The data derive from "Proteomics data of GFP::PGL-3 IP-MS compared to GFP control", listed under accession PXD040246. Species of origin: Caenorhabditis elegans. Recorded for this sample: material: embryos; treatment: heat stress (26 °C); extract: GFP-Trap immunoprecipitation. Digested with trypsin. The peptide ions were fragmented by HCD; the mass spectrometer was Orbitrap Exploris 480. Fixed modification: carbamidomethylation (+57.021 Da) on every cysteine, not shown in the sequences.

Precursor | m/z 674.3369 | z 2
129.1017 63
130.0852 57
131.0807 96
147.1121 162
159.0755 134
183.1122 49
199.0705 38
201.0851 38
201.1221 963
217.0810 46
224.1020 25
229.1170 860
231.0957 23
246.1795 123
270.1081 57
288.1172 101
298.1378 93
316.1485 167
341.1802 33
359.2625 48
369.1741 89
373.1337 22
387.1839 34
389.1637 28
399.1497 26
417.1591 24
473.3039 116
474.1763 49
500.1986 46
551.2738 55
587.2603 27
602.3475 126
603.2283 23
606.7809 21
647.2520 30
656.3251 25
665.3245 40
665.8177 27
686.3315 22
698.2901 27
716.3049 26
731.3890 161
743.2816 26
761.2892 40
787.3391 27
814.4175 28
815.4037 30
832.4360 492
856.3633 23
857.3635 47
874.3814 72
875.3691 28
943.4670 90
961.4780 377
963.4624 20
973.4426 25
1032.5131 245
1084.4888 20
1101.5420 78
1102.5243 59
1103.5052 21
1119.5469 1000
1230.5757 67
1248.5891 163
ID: VESAETEENIVK 99%
Modified residues: none
Formula: C56H94N14O24
Theoretical neutral mass: 1346.6565 Da
Explained intensity: 89%
Bond coverage: 11 of 11
From protein: Protein sepa-1 (sepa-1, G5EC37)
Residues: 431-442
Stretches of unproven order: none
Assigned peaks:
y_1: 147.1121
y_2: 246.1795
y_3: 359.2625
y_4: 473.3039
y_5: 602.3475
y_6: 731.3890
y_7: 832.4360
y_8: 961.4780
y_9: 1032.5131
y_10: 1119.5469
y_11: 1248.5891
b_2: 229.1170
b_3: 316.1485
b_4: 387.1839
y_1-H2O: 129.1017
y_1-NH3: 130.0852
y_7-NH3: 815.4037
y_8-H2O: 943.4670
y_10-H2O: 1101.5420
y_10-NH3: 1102.5243
y_10-H2O 2+: 551.2738
y_11-H2O: 1230.5757
b_3-H2O: 298.1378
b_4-H2O: 369.1741
a_2: 201.1221
parent-H2O 2+: 665.3245
parent-NH3 2+: 665.8177
internal SA-CO: 131.0807
internal SA: 159.0755
internal ES-H2O: 199.0705
internal AE: 201.0851
internal ES: 217.0810
internal ET: 231.0957
internal ESA-H2O: 270.1081
internal ESA: 288.1172
internal EEN: 373.1337
internal SAET: 389.1637
internal ESAE: 417.1591